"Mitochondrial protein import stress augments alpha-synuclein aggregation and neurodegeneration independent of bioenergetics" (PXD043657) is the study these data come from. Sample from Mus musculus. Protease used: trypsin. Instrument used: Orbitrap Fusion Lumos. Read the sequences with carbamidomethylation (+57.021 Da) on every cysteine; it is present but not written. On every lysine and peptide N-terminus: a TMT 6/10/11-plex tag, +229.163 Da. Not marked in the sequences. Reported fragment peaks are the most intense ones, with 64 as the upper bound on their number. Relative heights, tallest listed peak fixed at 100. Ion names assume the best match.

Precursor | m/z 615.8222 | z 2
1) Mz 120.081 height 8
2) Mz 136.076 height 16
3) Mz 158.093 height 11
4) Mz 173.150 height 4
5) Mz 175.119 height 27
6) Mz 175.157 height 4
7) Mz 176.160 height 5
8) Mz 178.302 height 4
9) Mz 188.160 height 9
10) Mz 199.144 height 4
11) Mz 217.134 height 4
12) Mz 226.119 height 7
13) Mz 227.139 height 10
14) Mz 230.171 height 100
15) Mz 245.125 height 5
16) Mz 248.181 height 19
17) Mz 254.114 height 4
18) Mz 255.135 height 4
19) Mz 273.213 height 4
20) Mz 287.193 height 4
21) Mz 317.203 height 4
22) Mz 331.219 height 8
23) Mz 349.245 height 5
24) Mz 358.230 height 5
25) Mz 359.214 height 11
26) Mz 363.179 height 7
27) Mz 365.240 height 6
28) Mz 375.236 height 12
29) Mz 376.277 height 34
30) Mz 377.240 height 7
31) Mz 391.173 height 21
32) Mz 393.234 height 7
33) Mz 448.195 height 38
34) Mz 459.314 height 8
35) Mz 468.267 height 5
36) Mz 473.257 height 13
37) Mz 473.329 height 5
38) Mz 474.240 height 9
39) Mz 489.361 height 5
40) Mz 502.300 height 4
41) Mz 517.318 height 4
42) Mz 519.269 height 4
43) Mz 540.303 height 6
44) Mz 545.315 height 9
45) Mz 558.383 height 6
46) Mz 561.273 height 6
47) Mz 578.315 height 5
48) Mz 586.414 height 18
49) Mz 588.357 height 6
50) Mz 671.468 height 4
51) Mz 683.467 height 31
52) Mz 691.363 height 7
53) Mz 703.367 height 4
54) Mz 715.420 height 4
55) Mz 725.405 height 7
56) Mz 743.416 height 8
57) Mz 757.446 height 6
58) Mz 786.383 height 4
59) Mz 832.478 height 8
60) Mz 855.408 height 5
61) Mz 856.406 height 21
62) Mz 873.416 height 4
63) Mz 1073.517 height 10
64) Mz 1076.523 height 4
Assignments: 120.081 Imm-F, 136.076 Imm-Y, 158.093 y1-NH3+, 175.119 y1+, 230.171 intact tag, 245.125 y2-NH3+, 349.245 a1+, 375.236 y3+, 377.240 b1+, 578.315 b3+, 856.406 b5+
Possible sequences:
1. FNSYDISR, 90%
Mods: only the fixed ones
Chemical formula: C52[13C]4H84N13[15N]O17
Calculated monoisotopic mass: 1229.6243 Da
Error: +4.5 ppm
Matched intensity: 33%
Bonds covered: 4 of 7
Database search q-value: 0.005
Source protein: DENN domain-containing protein 5A (Dennd5a, Q6PAL8)
Taxon: Mus musculus
Residues the ladder does not order: N2-S3, Y4-D5, I6-S7